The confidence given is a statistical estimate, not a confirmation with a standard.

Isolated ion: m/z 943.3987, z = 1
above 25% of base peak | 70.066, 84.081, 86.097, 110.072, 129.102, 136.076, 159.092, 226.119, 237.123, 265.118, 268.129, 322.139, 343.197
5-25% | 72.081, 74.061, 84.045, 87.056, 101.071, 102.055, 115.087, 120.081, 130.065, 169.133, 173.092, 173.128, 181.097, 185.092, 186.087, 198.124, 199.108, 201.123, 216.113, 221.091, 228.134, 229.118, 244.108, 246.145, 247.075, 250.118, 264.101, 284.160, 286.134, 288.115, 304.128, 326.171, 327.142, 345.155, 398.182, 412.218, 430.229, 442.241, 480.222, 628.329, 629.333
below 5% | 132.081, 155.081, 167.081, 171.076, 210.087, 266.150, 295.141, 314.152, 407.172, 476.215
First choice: TYGWTANM
How sure: very likely, 90%
Theoretical neutral mass: 942.3906 Da; Precursor mass error: +0.9 ppm; Matched intensity: 23%; Backbone bonds with an ion: 3 of 7; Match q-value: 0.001; Observed mass: 942.391 Da; Residues the ladder does not order: T1-Y2, W4-A6, N7-M8
Assigned peaks:
74.061 → a1
87.056 → Imm-N
136.076 → Imm-Y
159.092 → Imm-W
237.123 → a2
264.101 → y2
265.118 → b2
322.139 → b3
345.155 → GWT internal
407.172 → YGW internal

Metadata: The sample is from Homo sapiens. Enzyme: none (no digestion step). Instrument of acquisition: Q Exactive.